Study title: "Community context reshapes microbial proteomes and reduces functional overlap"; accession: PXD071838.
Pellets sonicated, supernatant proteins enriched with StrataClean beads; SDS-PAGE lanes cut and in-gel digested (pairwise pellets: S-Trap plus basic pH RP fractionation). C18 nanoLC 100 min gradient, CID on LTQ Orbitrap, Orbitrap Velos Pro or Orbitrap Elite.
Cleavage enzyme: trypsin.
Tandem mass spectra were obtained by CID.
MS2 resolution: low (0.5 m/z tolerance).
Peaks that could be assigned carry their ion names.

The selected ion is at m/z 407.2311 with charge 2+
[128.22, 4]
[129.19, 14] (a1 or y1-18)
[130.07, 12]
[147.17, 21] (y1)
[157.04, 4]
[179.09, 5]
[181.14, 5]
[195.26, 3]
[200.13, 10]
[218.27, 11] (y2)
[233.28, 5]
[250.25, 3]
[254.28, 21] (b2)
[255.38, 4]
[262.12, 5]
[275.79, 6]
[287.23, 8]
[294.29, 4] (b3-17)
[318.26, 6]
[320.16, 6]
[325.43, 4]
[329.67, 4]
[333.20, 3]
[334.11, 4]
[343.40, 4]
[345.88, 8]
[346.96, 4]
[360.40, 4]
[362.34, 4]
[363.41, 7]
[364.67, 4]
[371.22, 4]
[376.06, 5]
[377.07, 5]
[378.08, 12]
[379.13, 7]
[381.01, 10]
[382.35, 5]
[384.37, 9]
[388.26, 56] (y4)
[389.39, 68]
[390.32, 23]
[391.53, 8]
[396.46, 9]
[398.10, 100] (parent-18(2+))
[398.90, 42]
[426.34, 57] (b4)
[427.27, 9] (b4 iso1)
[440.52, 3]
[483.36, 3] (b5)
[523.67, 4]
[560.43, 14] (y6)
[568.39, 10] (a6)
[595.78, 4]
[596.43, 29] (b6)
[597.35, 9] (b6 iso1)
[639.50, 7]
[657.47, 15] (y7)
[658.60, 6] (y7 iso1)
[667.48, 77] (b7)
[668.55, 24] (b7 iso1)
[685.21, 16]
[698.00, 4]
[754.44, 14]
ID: RPGDGIAK
Conf.: near certain, 98%
Alternatives: none in contention
Formula: C34H60N12O11 | Theoretical neutral mass: 812.4505 Da | Intensity explained: 55% | Bonds covered: 6 of 7 | Organism: Butyrivibrio fibrisolvens | Measured neutral mass: 812.448 Da | Order not shown by the fragments: G3-D4